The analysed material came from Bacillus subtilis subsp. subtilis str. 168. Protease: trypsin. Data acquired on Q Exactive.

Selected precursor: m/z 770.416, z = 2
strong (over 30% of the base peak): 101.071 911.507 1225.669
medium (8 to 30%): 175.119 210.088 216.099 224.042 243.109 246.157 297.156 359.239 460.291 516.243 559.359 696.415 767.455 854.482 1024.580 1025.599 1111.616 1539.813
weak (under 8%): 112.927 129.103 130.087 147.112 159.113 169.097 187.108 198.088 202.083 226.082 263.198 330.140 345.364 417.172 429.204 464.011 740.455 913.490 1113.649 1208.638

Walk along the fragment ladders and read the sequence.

Precursor (2+) at m/z 770.416: neutral mass 1538.817 Da.

y series from the C-terminal end, starting value H2O + H+ (19.018):
y1 175.119: +156.101 = R
y2 246.157: +71.038 = A
y3 359.239: +113.082 = L/I
y4 460.291: +101.052 = T
y5 559.359: +99.068 = V
y6 696.415: +137.056 = H
y7 767.455: +71.040 = A
y8 854.482: +87.027 = S
y9 911.507: +57.025 = G
y10 1024.580: +113.073 = L/I
y11 1111.616: +87.036 = S
y12 1225.669: +114.053 = N
Interval from the last y ion to the full peptide (MH+): 314.16 = perhaps K + W, or Q + W (order unknown)

Take a proton (1.007) as the start and read the b series from the N-terminus:
b2 187.108: +186.101 = perhaps S + V (order unknown)
b4 429.204: +242.096 = perhaps N + Q (order unknown)
b5 516.243: +87.039 = S

Joining the ladders at b 187.108 and y 1225.669: 128.06 = Q

Combined: <gap 186.101>QNSLGSAHVTLAR. These steps give only the mass of each gap. Read L as L or I.

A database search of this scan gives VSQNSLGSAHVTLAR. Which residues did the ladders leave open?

186.101: VS, 186.100 by calculation
Calculated mass 1538.817 Da; observed 1538.817 Da.

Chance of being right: 0.99
Assigned peaks: 911.507 (y9) | 101.071 (imm. Q) | 1225.669 (y12) | 1024.580 (y10) | 1111.616 (y11) | 175.119 (y1) | 460.291 (y4) | 854.482 (y8) | 696.415 (y6) | 246.157 (y2) | 297.156 (b3-H2O) | 216.099 (int. SQ) | 243.109 (int. QN) | 559.359 (y5) | 359.239 (y3) | 767.455 (y7) | 516.243 (b5) | 159.113 (a2) | 330.140 (int. SQN) | 198.088 (int. SQ-H2O) | 202.083 (int. NS) | 1208.638 (y12-NH3) | 417.172 (int. SQNS) | 429.204 (b4) | 169.097 (b2-H2O) | 187.108 (b2)